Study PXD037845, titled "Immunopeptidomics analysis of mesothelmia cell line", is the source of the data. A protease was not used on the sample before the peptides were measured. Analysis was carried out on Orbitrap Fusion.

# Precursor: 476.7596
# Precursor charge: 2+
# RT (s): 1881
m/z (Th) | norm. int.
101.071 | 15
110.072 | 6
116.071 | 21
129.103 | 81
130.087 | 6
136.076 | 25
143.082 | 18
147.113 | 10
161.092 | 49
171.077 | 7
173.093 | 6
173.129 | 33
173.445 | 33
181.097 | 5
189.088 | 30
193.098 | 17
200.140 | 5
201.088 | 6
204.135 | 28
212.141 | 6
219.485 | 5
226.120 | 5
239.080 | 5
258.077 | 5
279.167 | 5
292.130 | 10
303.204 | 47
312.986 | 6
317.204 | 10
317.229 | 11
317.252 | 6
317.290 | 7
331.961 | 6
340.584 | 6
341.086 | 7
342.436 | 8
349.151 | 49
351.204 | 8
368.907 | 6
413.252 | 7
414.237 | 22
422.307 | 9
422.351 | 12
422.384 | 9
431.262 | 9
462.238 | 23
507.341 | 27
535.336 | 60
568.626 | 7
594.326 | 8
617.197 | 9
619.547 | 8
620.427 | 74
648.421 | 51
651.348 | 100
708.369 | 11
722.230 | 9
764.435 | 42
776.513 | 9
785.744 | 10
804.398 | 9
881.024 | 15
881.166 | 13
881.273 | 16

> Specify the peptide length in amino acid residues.
9 residues.

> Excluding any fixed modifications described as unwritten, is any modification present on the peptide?
Nope.

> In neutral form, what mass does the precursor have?
Result 951.505 Da; calc: (m/z − 1.00728) × 2.

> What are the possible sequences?
TSLGYQVGK (very high)

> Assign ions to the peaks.
y1 +K (147.113); y2 +G (204.135); y3 +V (303.204); y4 +Q (431.262); y5 +Y (594.326); y6 +G (651.348); y7 +L (764.435); b2 +TS (189.088); y1-H2O (129.103); y1-NH3 (130.087); y4-H2O (413.252); y4-NH3 (414.237); b2-H2O (171.077); a2 (161.092); internal GYQ (349.151); internal LGYQ (462.238); imm. Q (101.071); imm. Y (136.076)